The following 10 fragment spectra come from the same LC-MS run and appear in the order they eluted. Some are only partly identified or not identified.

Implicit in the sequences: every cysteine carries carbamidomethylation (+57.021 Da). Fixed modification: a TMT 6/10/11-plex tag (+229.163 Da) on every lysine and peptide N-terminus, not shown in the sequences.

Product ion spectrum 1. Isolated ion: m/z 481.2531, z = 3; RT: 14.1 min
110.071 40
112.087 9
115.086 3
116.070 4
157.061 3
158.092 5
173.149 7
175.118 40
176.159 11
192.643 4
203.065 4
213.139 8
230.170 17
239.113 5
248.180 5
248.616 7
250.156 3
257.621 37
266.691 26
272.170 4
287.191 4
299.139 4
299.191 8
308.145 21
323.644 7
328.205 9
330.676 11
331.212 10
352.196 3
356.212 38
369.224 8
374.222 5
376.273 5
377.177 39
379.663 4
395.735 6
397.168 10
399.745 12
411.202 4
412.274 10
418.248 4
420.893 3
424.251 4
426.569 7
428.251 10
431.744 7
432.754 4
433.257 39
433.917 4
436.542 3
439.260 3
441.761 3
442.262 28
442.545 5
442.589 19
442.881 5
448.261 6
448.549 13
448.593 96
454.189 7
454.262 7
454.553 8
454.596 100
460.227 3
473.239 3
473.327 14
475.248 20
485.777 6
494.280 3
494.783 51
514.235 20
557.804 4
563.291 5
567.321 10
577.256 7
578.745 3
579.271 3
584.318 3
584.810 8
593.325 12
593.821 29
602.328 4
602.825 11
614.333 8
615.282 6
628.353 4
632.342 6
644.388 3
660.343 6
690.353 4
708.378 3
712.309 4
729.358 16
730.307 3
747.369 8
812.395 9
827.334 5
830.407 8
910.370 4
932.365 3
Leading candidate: GS[Phospho]PTEEKR
Confidence: near certain
Theoretical neutral mass: 1440.7380 Da
Share of listed intensity explained: 30%
Ion assignments:
112.087 → Imm-R-NH3
158.092 → y1-NH3
175.118 → y1
230.170 → cleaved tag
266.691 → y2++
287.191 → b1
331.212 → y3++
356.212 → b2-H3PO4
395.735 → y4++
448.593 → p-H3PO4+++
454.189 → b2
475.248 → p-H2O+++
485.777 → y6-H2O++
494.783 → y6++
644.388 → y3-NH3
812.395 → b6-H3PO4
910.370 → b6

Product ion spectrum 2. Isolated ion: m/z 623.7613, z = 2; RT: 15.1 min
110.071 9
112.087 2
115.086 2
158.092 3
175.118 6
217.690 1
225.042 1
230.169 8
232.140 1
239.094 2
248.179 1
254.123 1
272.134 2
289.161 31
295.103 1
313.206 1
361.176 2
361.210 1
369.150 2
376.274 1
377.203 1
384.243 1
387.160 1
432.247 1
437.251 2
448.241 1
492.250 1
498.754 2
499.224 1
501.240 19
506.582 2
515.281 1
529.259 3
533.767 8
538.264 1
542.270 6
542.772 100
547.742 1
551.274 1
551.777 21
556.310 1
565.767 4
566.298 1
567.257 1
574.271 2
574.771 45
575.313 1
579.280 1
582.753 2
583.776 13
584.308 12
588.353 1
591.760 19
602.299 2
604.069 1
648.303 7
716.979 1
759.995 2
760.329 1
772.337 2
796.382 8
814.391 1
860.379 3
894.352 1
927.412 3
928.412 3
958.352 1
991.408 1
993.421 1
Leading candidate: M[Oxidation]AMS[Phospho]PDGGR
Confidence: very likely
Next best: MAM[Oxidation]S[Phospho]PDGGR (long shot)
Theoretical neutral mass: 1245.5086 Da
Share of listed intensity explained: 39%
Ion assignments (first sequence):
112.087 → Imm-R-NH3
158.092 → y1-NH3
175.118 → y1
230.169 → cleaved tag
232.140 → y2
272.134 → y3-NH3
289.161 → y3
377.203 → b1
384.243 → b2-CH4SO
387.160 → y4-NH3
448.241 → b2
501.240 → y5
515.281 → b3-CH4SO
574.771 → p-H3PO4++
579.280 → b3
591.760 → p-CH4SO++
648.303 → b4-H3PO4
772.337 → y8-H3PO4
860.379 → b6-H3PO4
958.352 → b6

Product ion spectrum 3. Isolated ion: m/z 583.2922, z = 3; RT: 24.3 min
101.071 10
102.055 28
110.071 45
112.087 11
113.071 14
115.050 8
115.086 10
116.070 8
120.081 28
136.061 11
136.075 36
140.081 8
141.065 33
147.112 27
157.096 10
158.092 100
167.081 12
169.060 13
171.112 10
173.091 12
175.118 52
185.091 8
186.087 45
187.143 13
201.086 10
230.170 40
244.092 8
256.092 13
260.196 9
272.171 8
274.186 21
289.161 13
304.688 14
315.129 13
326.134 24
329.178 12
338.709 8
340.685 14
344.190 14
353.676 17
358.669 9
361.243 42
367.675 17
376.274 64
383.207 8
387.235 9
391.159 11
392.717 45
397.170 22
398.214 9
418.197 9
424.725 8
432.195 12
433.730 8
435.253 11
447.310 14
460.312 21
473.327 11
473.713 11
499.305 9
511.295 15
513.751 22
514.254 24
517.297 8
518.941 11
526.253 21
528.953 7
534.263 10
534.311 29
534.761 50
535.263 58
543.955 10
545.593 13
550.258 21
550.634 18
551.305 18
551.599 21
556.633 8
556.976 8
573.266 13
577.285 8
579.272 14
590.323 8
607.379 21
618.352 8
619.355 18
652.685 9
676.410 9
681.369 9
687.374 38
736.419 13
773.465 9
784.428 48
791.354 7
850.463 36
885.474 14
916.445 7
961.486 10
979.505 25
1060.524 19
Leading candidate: S[Phospho]ISHETPPSLQSR
Confidence: very likely
Theoretical neutral mass: 1746.8505 Da
Share of listed intensity explained: 33%
Ion assignments:
101.071 → Imm-Q
102.055 → Imm-E
110.071 → Imm-H
112.087 → Imm-R-NH3
158.092 → y1-NH3
175.118 → y1
230.170 → cleaved tag
329.178 → internal-SLQ
344.190 → y6++
358.669 → b4-H2O++
367.675 → b4++
383.207 → b5-H3PO4++
392.717 → y7++
397.170 → b1
432.195 → b5++
433.730 → b6-H3PO4++
473.713 → b6-H2O++
499.305 → b3-H3PO4
550.634 → p-H3PO4+++
577.285 → p-H2O+++
579.272 → b3-H2O
590.323 → y5
687.374 → y6
784.428 → y7
885.474 → y8

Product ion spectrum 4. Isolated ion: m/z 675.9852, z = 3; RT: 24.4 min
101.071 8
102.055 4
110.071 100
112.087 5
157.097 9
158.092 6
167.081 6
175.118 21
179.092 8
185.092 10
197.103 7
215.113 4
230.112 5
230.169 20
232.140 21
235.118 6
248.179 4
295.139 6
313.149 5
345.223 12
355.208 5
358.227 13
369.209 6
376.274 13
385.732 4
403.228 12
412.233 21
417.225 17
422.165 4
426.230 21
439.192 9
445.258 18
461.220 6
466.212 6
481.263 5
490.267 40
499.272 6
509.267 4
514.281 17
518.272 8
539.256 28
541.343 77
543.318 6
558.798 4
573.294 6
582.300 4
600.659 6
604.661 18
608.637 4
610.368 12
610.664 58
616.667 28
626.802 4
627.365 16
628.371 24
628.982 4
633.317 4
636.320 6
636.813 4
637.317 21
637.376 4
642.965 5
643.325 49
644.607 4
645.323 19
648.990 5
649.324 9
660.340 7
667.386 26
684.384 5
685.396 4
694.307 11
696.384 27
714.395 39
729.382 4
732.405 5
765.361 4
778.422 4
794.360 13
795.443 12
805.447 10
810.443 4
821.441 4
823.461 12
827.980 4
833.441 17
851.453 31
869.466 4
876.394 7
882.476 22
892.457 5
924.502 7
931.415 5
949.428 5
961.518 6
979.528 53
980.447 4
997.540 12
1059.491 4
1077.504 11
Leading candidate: QSS[Phospho]LSHPSQGS[Phospho]PVLGR
Confidence: very likely
Theoretical neutral mass: 2024.9285 Da
Share of listed intensity explained: 60%
Ion assignments:
101.071 → Imm-Q
110.071 → Imm-H
112.087 → Imm-R-NH3
157.097 → internal-PS-CO
158.092 → y1-NH3
167.081 → internal-PS-H2O
175.118 → y1
185.092 → internal-PS
215.113 → y2-NH3
230.169 → cleaved tag
232.140 → y2
235.118 → internal-HP
295.139 → internal-PSQ-H2O
313.149 → internal-PSQ
345.223 → y3
358.227 → b1
426.230 → b6-H3PO4++
445.258 → b2
466.212 → b6-H2O++
490.267 → y10-H3PO4++
514.281 → b3-H3PO4
518.272 → b8-H3PO4++
539.256 → y10++
541.343 → y5
558.798 → y11-H3PO4++
582.300 → b9-H3PO4++
610.368 → y6-H3PO4
627.365 → b4-H3PO4
643.325 → p-H3PO4+++
667.386 → y7-H3PO4
694.307 → b11-H3PO4++
714.395 → b5-H3PO4
765.361 → y7
794.360 → b5-H2O
795.443 → y8-H3PO4
851.453 → b6-H3PO4
876.394 → y8-NH3
882.476 → y9-H3PO4
931.415 → b6-H2O
949.428 → b6
979.528 → y10-H3PO4
980.447 → y9
1059.491 → y10-H2O
1077.504 → y10

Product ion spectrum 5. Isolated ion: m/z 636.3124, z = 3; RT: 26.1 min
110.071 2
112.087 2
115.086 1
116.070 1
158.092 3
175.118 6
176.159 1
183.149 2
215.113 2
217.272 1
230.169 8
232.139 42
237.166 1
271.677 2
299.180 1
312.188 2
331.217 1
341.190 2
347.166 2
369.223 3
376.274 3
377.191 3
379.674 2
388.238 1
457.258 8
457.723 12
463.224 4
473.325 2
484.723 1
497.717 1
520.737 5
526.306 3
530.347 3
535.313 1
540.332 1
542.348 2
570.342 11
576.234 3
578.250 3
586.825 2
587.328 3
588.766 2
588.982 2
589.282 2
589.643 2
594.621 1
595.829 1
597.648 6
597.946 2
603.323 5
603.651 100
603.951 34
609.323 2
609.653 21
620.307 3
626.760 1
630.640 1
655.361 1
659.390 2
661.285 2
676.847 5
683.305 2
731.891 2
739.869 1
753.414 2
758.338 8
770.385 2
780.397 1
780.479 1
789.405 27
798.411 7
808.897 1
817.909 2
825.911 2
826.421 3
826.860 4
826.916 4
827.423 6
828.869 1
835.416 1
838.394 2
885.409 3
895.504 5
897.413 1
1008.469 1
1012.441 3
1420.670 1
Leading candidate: TGS[Phospho]LPLDRPGQEDGR
Confidence: near certain
Theoretical neutral mass: 1905.9149 Da
Share of listed intensity explained: 60%
Ion assignments:
112.087 → Imm-R-NH3
158.092 → y1-NH3
175.118 → y1
215.113 → y2-NH3
230.169 → cleaved tag
232.139 → y2
331.217 → b1
347.166 → y3
379.674 → y7++
388.238 → b2
457.258 → b3-H3PO4
457.723 → y8++
526.306 → b8-H3PO4++
570.342 → b4-H3PO4
603.651 → p-H3PO4+++
620.307 → y11++
630.640 → p-NH3+++
661.285 → y6
676.847 → y12++
731.891 → b12-H3PO4++
739.869 → y14-H3PO4++
758.338 → y7
780.479 → b6-H3PO4
789.405 → b13-H3PO4++
817.909 → b14-H3PO4++
838.394 → b13++
895.504 → b7-H3PO4
897.413 → y8-NH3
1012.441 → y9-NH3

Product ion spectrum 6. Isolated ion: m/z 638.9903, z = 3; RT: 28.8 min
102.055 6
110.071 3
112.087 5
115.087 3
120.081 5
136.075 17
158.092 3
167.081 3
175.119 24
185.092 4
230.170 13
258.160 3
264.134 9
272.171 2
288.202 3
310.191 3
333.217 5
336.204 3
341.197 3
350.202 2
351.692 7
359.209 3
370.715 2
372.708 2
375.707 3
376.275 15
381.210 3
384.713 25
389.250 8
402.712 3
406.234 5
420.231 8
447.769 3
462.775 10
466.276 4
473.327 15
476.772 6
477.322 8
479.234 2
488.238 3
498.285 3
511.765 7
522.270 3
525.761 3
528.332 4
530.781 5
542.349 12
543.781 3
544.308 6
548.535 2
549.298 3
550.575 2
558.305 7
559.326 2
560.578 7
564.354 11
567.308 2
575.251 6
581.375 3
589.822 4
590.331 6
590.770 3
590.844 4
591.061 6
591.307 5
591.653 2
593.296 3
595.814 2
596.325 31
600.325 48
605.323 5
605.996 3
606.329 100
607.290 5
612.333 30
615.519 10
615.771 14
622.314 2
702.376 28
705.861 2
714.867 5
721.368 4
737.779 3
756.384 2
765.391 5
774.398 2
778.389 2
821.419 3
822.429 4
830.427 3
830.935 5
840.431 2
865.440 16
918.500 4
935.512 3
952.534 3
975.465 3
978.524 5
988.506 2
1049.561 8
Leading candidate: ERPSS[Phospho]AIYPSETLR
Confidence: likely
Next best: ERPS[Phospho]SAIYPSETLR (long shot)
Ion assignments (first sequence):
102.055 → Imm-E
112.087 → Imm-R-NH3
136.075 → Imm-Y
158.092 → y1-NH3
167.081 → internal-PS-H2O
175.119 → y1
185.092 → internal-PS
230.170 → cleaved tag
258.160 → b2++
288.202 → y2
341.197 → b4-H2O++
350.202 → b4++
351.692 → y6++
359.209 → b1
384.713 → b5-H3PO4++
389.250 → y3
420.231 → b6-H3PO4++
476.772 → b7-H3PO4++
498.285 → b2-NH3
525.761 → b7++
558.305 → b8-H3PO4++
605.323 → y5
606.329 → p-H3PO4+++
607.290 → b8++
702.376 → y6
714.867 → b11-H3PO4++
765.391 → b12-H3PO4++
865.440 → y7
952.534 → b7-H3PO4
978.524 → y8
1049.561 → y9

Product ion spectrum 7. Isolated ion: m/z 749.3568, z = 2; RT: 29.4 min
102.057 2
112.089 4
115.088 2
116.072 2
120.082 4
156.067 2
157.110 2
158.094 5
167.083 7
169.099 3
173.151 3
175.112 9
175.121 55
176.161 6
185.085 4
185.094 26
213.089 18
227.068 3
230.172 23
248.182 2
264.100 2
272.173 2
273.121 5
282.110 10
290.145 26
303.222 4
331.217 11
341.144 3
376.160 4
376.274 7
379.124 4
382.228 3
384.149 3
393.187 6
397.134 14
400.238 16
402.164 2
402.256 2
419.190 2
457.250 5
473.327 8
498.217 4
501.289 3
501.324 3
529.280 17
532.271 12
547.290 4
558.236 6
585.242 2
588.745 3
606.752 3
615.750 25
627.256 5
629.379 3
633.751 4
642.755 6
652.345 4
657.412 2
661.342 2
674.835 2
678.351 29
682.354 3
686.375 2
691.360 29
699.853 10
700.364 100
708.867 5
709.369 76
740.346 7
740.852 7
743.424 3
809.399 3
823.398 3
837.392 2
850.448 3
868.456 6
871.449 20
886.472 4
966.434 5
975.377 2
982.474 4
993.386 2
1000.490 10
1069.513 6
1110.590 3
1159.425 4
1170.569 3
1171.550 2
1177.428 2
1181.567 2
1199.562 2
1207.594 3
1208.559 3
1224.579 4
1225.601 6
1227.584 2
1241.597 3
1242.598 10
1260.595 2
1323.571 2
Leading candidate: TS[Phospho]EPIEIEDR
Confidence: near certain
Theoretical neutral mass: 1496.6963 Da
Share of listed intensity explained: 42%
Ion assignments:
158.094 → y1-NH3
175.121 → y1
273.121 → y2-NH3
290.145 → y2
303.222 → a1
331.217 → b1
400.238 → b2-H3PO4
402.164 → y3-NH3
419.190 → y3
498.217 → b2
529.280 → b3-H3PO4
532.271 → y4
627.256 → b3
700.364 → p-H3PO4++
740.346 → p-H2O++
740.852 → p-H2O++ 13C
809.399 → a5
837.392 → b5
868.456 → b6-H3PO4
871.449 → y7
966.434 → b6
982.474 → y8-H2O
1000.490 → y8
1069.513 → y9-H3PO4
1110.590 → b8-H3PO4
1208.559 → b8
1225.601 → b9-H3PO4

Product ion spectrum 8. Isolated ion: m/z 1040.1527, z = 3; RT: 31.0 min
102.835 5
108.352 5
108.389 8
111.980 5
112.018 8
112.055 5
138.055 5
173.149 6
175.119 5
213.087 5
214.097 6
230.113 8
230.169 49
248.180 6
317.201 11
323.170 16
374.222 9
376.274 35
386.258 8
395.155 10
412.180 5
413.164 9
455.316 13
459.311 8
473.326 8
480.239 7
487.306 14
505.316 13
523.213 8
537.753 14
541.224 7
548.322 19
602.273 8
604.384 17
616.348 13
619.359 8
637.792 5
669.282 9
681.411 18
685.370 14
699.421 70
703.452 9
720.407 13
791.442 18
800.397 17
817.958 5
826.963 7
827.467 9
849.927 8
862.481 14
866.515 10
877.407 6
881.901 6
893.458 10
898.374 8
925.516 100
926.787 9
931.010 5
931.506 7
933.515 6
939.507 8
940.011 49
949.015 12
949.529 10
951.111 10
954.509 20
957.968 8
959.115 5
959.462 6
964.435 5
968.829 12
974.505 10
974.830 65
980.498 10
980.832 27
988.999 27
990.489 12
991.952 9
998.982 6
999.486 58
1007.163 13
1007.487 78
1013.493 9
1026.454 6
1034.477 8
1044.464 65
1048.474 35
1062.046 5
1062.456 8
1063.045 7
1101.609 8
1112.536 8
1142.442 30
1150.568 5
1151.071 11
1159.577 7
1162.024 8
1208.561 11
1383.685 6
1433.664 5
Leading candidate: SGIES[Phospho]DEDPEAKSET[Phospho]PEPKPE
Confidence: very likely
Next best: SGIES[Phospho]DEDPEAKS[Phospho]ETPEPKPE (long shot)
Theoretical neutral mass: 3117.4289 Da
Share of listed intensity explained: 48%
Ion assignments (first sequence):
213.087 → internal-DP
230.169 → cleaved tag
317.201 → b1
374.222 → b2
413.164 → internal-DPEA
455.316 → internal-PK
459.311 → a3
487.306 → b3
616.348 → b4
681.411 → y4-H2O
685.370 → b5-H3PO4
699.421 → y4
791.442 → y10-H3PO4++
800.397 → b6-H3PO4
826.963 → y11-H3PO4++
827.467 → y11-H3PO4++ 13C
849.927 → b12-H3PO4++
898.374 → b6
925.516 → y6
940.011 → y13-H3PO4++
957.968 → b14-H3PO4++
988.999 → y13++
1007.487 → p-H3PO4+++
1034.477 → p-NH3+++
1044.464 → b8-H3PO4
1048.474 → b15-H3PO4++
1062.046 → y15-H3PO4++
1142.442 → b8

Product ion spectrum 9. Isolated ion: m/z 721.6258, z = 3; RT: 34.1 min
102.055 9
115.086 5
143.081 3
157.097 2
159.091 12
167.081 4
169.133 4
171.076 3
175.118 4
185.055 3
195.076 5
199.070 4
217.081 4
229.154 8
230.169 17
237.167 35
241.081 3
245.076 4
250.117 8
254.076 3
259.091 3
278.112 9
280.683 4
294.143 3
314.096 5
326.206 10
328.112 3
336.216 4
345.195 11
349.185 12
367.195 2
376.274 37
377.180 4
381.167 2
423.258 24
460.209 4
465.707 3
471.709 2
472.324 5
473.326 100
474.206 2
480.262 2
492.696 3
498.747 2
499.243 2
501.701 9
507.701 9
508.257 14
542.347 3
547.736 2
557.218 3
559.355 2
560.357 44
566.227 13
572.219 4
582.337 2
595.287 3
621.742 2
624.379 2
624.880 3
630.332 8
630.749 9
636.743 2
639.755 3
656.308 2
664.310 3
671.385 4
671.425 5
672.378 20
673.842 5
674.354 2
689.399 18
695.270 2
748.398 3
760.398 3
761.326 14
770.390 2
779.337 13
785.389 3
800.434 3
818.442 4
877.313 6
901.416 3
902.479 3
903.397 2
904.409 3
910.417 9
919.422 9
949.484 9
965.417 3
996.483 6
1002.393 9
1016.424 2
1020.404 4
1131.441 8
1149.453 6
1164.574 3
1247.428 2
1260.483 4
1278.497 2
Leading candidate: DYSS[Phospho]DWS[Phospho]DEESPK
Confidence: very likely
Theoretical neutral mass: 2161.8536 Da
Share of listed intensity explained: 53%
Ion assignments:
102.055 → Imm-E
159.091 → Imm-W
199.070 → internal-ES-H2O
217.081 → internal-ES
230.169 → cleaved tag
237.167 → y2++
241.081 → internal-EE-H2O
245.076 → internal-DE
259.091 → internal-EE
280.683 → y3++
345.195 → b1
376.274 → y1
473.326 → y2
480.262 → a2
508.257 → b2
542.347 → y3-H2O
560.357 → y3
595.287 → b3
664.310 → b4-H3PO4
671.385 → y4-H2O
672.378 → y4-NH3
689.399 → y4
779.337 → b5-H3PO4
800.434 → y5-H2O
818.442 → y5
877.313 → b5
965.417 → b6-H3PO4
1247.428 → b8-H3PO4

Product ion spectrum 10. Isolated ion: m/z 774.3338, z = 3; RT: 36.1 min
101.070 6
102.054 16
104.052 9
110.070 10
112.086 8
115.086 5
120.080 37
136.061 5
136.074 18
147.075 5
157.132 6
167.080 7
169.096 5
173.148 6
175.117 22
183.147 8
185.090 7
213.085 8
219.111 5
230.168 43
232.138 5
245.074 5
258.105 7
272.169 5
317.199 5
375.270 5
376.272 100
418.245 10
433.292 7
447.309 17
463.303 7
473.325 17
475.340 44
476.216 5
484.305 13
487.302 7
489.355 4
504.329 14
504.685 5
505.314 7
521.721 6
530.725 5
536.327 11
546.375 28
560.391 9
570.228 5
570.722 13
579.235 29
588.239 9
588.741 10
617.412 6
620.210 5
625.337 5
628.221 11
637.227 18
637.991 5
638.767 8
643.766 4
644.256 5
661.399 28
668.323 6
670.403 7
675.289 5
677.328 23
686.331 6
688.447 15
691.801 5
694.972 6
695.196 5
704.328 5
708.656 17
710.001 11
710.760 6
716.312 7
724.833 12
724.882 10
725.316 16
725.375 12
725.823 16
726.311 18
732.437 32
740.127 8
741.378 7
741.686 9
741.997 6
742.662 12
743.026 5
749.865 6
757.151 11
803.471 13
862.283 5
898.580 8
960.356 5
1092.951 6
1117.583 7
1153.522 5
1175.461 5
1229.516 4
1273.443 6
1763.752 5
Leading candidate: STS[Phospho]SCQS[Phospho]EDFAADAVK
Confidence: toss-up
Next best: STSS[Phospho]CQS[Phospho]EDFAADAVK (toss-up); STS[Phospho]S[Phospho]CQSEDFAADAVK (long shot)
Ion assignments (first sequence):
101.070 → Imm-Q
102.054 → Imm-E
120.080 → Imm-F
230.168 → cleaved tag
258.105 → internal-AAD
317.199 → b1
376.272 → y1
418.245 → b2
475.340 → y2
546.375 → y3
661.399 → y4
732.437 → y5
803.471 → y6
960.356 → b6
1273.443 → b9-H3PO4

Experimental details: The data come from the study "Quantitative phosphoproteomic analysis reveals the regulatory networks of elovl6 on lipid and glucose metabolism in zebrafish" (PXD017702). Sample origin: Danio rerio. Conditions of this sample: material: liver; extract: IMAC phosphopeptide enrichment; tmt mix: wild type and elovl6 knockout livers. The protease used was trypsin. The instrument in this experiment was Q Exactive Plus; ions were fragmented by HCD.